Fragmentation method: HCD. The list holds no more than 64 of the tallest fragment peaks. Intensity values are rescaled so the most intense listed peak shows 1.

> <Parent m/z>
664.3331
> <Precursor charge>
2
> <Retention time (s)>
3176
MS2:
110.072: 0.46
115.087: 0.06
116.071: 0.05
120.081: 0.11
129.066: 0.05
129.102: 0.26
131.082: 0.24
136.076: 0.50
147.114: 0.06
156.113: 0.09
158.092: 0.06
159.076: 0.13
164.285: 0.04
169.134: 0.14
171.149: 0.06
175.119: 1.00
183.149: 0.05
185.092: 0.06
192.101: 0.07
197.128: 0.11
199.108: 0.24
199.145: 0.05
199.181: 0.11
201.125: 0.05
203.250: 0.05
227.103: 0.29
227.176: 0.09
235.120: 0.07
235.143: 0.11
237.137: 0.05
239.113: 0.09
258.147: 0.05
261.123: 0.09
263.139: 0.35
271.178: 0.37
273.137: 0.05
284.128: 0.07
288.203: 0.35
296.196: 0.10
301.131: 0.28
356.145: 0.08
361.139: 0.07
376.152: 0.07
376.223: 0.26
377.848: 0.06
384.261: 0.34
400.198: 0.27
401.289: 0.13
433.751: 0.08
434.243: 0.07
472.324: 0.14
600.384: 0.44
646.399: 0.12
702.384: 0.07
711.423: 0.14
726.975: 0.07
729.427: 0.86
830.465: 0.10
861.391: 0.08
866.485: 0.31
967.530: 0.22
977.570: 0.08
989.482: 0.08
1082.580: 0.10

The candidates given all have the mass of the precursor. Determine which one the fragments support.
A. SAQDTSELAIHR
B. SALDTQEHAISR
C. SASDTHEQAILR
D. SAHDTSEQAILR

Best fit: C
Series b and y, matched ions: 2 for A, 2 for B, 11 for C and 7 for D.

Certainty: 99%
Matched peaks: 110.072 Imm-H | 131.082 a2 | 158.092 y1-NH3 | 159.076 b2 | 175.119 y1 | 199.181 internal IL-CO | 227.176 internal IL | 239.113 internal TH | 271.178 y2-NH3 | 288.203 y2 | 361.139 b4 | 384.261 y3-NH3 | 401.289 y3 | 433.751 y7++ | 472.324 y4 | 600.384 y5 | 711.423 y6-H2O | 729.427 y6 | 866.485 y7 | 967.530 y8